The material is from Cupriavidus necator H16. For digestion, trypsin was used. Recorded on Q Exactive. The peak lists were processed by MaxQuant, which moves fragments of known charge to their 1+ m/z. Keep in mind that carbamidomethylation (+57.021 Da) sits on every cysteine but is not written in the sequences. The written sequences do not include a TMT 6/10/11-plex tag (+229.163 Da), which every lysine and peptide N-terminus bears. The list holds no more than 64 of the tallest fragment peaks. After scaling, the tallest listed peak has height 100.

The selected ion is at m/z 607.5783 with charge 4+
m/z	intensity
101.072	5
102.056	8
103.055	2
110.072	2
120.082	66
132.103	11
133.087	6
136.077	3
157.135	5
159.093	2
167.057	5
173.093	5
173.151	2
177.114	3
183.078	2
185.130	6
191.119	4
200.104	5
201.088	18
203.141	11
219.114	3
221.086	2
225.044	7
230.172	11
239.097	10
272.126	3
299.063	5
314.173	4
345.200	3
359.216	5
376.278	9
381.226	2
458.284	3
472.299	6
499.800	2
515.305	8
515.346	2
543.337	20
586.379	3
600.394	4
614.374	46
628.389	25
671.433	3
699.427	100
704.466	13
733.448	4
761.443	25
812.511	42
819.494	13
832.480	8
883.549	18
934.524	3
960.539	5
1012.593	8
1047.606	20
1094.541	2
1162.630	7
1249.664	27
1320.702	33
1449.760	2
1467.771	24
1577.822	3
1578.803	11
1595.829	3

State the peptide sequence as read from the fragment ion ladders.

Precursor: m/z 607.5783; charge: 4+; neutral mass: 2426.284 Da.

Series: y; read from: C-terminus; start: water plus a proton (19.018):
y1 376.278: +357.260 = K(+229.16)
y? 704.466: +328.188 = unidentified residues
y? 819.494: +115.028 = D
y? 934.524: +115.030 = D
y? 1047.606: +113.082 = L/I
y? 1162.630: +115.024 = D
y? 1249.664: +87.034 = S
y? 1320.702: +71.038 = A
y? 1467.771: +147.069 = F
y? 1595.829: +128.058 = Q
From the last y ion up to MH+: 831.46 = unidentified residues

Stepping through the b ions from the N-terminus, beginning from a proton (1.007):
b1 359.216: +358.209 = E with the terminal +229.16
b2 472.299: +113.083 = L/I
b3 543.337: +71.038 = A
b4 614.374: +71.037 = A
b5 761.443: +147.069 = F
b6 832.480: +71.037 = A
b7 960.539: +128.059 = Q

Result: ELAAFAQFASDLDD(328.188 Da)K, incomplete where a mass is shown. Any L could be I.

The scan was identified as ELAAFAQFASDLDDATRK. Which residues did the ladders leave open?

ATR weighs 328.186, for the gap of 328.188.
Peptide mass: 2426.285 Da (calculated).

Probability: 99%
Explained peaks: y1+ (376.278); y4+ (704.466); y5+ (819.494); y6+ (934.524); y7+ (1047.606); y8+ (1162.630); y9+ (1249.664); y10+ (1320.702); y11+ (1467.771); y12+ (1595.829); b1+ (359.216); b2+ (472.299); b3+ (543.337); b4+ (614.374); b5+ (761.443); b6+ (832.480); b7+ (960.539); y7-H2O++ (515.305); y11-H2O+ (1449.760); y12-H2O+ (1577.822); y12-NH3+ (1578.803); a3+ (515.346); a4+ (586.379); a5+ (733.448); int LA-CO (157.135); int AT (173.093); int LA (185.130); int AF-CO (191.119); int AQ (200.104); int AF (219.114); Imm-Q (101.072); Imm-E (102.056); Imm-F (120.082); intact tag (230.172)